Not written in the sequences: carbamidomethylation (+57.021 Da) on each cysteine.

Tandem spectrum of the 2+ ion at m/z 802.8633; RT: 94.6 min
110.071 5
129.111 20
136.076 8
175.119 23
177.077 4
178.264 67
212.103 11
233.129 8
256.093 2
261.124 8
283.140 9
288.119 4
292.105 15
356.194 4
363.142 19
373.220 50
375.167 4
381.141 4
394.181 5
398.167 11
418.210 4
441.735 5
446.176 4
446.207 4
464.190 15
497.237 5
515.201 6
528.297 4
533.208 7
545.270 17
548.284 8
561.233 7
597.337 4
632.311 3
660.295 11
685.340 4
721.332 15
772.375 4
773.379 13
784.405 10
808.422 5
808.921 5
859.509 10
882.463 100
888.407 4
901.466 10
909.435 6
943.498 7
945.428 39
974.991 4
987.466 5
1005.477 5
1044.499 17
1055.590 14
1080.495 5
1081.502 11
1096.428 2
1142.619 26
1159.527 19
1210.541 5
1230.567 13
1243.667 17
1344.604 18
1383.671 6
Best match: YPNAN(deam)VGDLDGDPTR (confident)
Error: +0.4 ppm
Matched intensity: 40%
Backbone bonds with an ion: 12 of 14
Species: Rhizobium etli
Order taken from the database: G11-D12, P13-T14
Fragment ions: 175.12 (y1); 373.22 (y3); 545.27 (y5); 773.38 (y7); 888.41 (y8); 1044.50 (y10); 1159.53 (y11); 1230.57 (y12); 1344.60 (y13); 721.33 (y14^2); 261.12 (b2); 375.17 (b3); 446.21 (b4); 561.23 (b5); 660.30 (b6); 945.43 (b9); 356.19 (y3-NH3); 233.13 (a2); 418.21 (a4); 283.14 (int. PNA); 398.17 (int. PNAN(deam)); 497.24 (int. PNAN(deam)V); 136.08 (immonium Y)

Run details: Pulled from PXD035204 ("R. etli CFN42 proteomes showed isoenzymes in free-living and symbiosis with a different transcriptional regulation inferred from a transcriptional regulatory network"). The sample is from Rhizobium etli CFN 42. Experimental condition: strain: CFN42; material: free-living cells; setting: free-living culture; time: 6 h growth; medium: minimal medium with ammonium chloride and succinate. Protease: trypsin. These are HCD spectra acquired on LTQ.